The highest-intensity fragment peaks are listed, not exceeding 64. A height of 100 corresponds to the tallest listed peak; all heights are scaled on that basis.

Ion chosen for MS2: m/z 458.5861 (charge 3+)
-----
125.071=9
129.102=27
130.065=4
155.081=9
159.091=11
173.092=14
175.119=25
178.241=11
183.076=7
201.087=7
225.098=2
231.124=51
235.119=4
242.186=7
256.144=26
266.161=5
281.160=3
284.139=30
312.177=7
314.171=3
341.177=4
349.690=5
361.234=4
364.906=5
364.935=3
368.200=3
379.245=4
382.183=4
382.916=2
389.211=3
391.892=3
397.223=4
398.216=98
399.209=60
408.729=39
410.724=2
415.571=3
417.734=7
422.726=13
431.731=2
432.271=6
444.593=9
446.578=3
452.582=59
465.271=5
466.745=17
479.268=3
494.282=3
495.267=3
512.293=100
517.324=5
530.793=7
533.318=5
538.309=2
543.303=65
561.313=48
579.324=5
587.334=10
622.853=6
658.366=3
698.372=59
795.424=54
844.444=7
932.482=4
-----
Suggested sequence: EALKHPWISHR
Chance of being right: 0.99
Alternatives: none
Theoretical neutral mass: 1372.7364 Da; Mass error: +0.0 ppm; Bond coverage: 10 of 10; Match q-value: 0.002; Protein's organism: Homo sapiens; Termini: one end was not made by the enzyme
Annotation: 175.12: y(1), 312.18: y(2), 399.21: y(3), 512.29: y(4), 698.37: y(5), 349.69: y(5)^2, 795.42: y(6), 398.22: y(6)^2, 932.48: y(7), 466.75: y(7)^2, 530.79: y(8)^2, 587.33: y(9)^2, 391.89: y(9)^3, 622.85: y(10)^2, 415.57: y(10)^3, 201.09: b(2), 314.17: b(3), 579.32: b(5), 431.73: b(7)^2, 382.18: y(3)-NH3, 494.28: y(4)-H2O, 495.27: y(4)-NH3, 341.18: y(5)-NH3^2, 389.21: y(6)-H2O^2, 183.08: b(2)-H2O, 561.31: b(5)-H2O, 281.16: b(5)-H2O^2, 658.37: b(6)-H2O, 844.44: b(7)-H2O, 422.73: b(7)-H2O^2, 479.27: b(8)-H2O^2, 173.09: a(2), 452.58: prec-H2O^3, 225.10: int SH, 235.12: int HP, 242.19: int LK, 256.14: int PW-CO, 266.16: int KH, 284.14: int PW, 379.25: int LKH, 397.22: int PWI, 159.09: W immonium

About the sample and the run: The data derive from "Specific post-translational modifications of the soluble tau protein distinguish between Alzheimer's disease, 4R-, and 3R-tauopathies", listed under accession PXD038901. Species: Homo sapiens. Conditions of this sample: material: post mortem brain cortex. Protein cleavage by trypsin. MS2 spectra: HCD, acquired on Orbitrap Fusion Lumos.